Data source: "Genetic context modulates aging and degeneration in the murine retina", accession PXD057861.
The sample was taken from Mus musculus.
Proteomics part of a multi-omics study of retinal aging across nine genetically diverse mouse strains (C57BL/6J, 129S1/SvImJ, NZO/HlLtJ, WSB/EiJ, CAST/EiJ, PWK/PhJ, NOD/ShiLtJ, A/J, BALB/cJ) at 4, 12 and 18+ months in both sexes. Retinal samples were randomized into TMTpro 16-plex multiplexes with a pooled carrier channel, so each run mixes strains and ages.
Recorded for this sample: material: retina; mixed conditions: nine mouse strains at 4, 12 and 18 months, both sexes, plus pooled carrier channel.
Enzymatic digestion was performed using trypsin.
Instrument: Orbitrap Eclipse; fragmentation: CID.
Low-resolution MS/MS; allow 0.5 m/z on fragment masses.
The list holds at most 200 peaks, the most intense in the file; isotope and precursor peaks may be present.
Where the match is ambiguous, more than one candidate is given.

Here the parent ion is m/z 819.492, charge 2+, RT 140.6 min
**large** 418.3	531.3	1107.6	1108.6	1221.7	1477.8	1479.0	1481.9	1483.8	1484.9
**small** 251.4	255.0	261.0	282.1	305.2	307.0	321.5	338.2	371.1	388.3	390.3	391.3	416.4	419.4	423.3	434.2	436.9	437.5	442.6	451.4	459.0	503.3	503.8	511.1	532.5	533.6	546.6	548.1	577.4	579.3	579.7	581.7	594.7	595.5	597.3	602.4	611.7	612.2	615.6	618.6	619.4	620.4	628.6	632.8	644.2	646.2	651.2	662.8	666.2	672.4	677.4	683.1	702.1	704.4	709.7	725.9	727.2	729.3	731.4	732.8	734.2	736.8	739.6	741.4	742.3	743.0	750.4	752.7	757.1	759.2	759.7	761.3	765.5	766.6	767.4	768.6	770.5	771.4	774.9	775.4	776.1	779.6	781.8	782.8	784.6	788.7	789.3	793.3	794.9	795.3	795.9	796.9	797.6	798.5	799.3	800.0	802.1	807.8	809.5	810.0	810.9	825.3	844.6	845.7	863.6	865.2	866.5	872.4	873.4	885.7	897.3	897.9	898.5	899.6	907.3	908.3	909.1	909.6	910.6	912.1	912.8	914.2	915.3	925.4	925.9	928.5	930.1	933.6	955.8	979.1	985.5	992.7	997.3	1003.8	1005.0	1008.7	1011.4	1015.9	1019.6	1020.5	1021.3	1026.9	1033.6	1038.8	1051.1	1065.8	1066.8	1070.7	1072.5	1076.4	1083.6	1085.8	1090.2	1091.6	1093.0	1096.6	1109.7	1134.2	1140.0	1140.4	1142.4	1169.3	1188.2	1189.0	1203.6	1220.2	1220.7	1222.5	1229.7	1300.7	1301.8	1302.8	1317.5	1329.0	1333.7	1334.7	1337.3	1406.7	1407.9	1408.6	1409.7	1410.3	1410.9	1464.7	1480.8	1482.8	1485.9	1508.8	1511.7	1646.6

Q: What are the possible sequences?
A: (tmtpro)-ILPIMFPALYR [0.99]

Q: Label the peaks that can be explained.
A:
390.3 a(1)
418.3 b(1)
531.3 b(2)
532.5 b(2) M+1
619.4 y(5)
620.4 y(5) M+1
741.4 b(4)
872.4 b(5)
873.4 b(5) M+1
1019.6 b(6)
1107.6 y(9)
1220.7 y(10)

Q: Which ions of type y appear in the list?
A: y5, y9 and y10.

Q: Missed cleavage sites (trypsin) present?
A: Zero.

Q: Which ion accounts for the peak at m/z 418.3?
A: The peak at m/z 418.3 is b(1): the first residue (I), charge 1+.

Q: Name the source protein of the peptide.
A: Serine/threonine-protein phosphatase 2A 56 kDa regulatory subunit (Ppp2r5d, Q7TNL5), residues 435 to 445.